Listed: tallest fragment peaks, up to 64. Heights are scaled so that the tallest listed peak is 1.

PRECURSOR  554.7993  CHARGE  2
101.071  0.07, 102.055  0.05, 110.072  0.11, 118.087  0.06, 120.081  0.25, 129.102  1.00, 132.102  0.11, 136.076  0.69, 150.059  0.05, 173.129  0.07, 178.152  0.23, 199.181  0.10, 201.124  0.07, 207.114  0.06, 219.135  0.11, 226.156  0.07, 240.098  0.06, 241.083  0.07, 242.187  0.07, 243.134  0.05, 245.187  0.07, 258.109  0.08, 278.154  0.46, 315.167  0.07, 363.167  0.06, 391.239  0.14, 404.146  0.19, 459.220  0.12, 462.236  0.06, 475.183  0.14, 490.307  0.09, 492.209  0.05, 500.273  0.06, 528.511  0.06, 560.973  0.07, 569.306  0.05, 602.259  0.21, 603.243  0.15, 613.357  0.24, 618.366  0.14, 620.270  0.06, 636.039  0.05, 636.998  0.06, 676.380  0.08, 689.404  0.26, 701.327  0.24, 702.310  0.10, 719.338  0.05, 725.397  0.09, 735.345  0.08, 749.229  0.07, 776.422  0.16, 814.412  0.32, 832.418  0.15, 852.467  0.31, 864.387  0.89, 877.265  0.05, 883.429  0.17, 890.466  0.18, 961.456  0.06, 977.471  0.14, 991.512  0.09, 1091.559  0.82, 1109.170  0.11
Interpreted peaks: 118.087 [y1 +V] | 219.135 [y2 +T] | 500.273 [b4] | 613.357 [b5 +I] | 776.422 [b6 +Y] | 890.466 [b7 +N] | 991.512 [b8 +T] | 201.124 [y2-H2O] | 315.167 [y3-H2O] | 102.055 [imm E] | 136.076 [imm Y]
Peptide matches:
- KELEIYNTV 0.99
Precursor mass error: +2.6 ppm
Matched intensity: 17%
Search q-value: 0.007
From protein: Protein inturned (INTU, Q9ULD6)
Location: 781-789
Measured neutral mass: 1107.584 Da
Probably mixed in: QEYAQVIKM/2 at m/z 555.29, with 150.059 [y1] | 258.109 [b2] | 278.154 [y2] | 391.239 [y3] | 490.307 [y4] | 492.209 [b4] | 618.366 [y5] | 620.270 [b5] | 689.404 [y6] | 719.338 [b6] | 832.418 [b7] | 852.467 [y7]

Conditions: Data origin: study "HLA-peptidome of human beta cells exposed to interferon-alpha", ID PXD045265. This sample is of Homo sapiens origin. Immunopeptidomics of the human ECN90 beta-cell line, resting or exposed to interferon-alpha, to see how the cytokine changes the HLA class I peptide repertoire. Only interferon-alpha-treated runs are present in this subset, with biological replicates split into odd and even HPLC fractions. Conditions of this sample: strain: ECN90 beta-cell line; material: pancreatic beta cells; treatment: interferon-alpha; fraction: even HPLC fractions pool. There was no protease digestion in this experiment. The peptides were measured on Q Exactive HF.